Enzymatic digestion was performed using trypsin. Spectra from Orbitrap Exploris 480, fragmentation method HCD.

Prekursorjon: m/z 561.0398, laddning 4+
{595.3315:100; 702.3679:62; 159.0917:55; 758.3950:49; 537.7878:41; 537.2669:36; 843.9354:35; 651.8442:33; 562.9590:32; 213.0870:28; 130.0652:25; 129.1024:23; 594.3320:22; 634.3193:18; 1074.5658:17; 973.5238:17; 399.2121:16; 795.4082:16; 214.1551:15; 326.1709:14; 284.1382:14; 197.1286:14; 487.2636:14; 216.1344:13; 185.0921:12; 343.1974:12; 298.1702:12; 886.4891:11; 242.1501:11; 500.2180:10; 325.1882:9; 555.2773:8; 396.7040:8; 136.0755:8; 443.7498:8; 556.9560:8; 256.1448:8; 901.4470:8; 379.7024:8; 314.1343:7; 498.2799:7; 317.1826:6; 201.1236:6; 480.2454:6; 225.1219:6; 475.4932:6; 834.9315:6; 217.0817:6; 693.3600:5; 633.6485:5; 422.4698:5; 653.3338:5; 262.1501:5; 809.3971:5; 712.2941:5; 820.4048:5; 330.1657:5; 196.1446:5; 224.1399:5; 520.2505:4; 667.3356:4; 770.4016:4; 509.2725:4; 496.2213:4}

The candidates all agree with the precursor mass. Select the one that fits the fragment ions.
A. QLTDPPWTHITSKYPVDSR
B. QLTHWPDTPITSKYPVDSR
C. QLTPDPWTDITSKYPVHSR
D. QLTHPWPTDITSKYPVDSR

C

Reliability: 0.99
Assignments: 136.0755 is Imm-Y | 159.0917 is Imm-W | 185.0921 is int. PD-CO | 197.1286 is int. PV | 213.0870 is int. PD | 214.1551 is a2 | 216.1344 is int. SK | 217.0817 is int. TD | 224.1399 is b2-H2O | 225.1219 is b2-NH3 | 242.1501 is b2 | 256.1448 is int. PW-CO | 262.1501 is y2 | 284.1382 is int. PW | 298.1702 is y5²⁺ | 314.1343 is int. TPD | 317.1826 is int. TSK | 325.1882 is b3-H2O | 326.1709 is b3-NH3 | 330.1657 is int. TDI | 343.1974 is b3 | 379.7024 is y6²⁺ | 399.2121 is y3 | 443.7498 is y7²⁺ | 475.4932 is y16⁴⁺ | 480.2454 is int. TSKY | 487.2636 is y8²⁺ | 496.2213 is int. PDPW | 498.2799 is y4 | 500.2180 is int. DPWT | 537.2669 is b5-H2O | 537.7878 is y9²⁺ | 555.2773 is b5 | 562.9590 is y14³⁺ | 594.3320 is y10²⁺ | 595.3315 is y5 | 633.6485 is y16³⁺ | 634.3193 is b6-H2O | 651.8442 is y11²⁺ | 667.3356 is y17³⁺ | 693.3600 is y12-H2O²⁺ | 702.3679 is y12²⁺ | 712.2941 is int. PDPWTD | 758.3950 is y6 | 795.4082 is y13²⁺ | 820.4048 is b7-H2O | 834.9315 is y14-H2O²⁺ | 843.9354 is y14²⁺ | 886.4891 is y7 | 901.4470 is y15²⁺ | 973.5238 is y8 | 1074.5658 is y9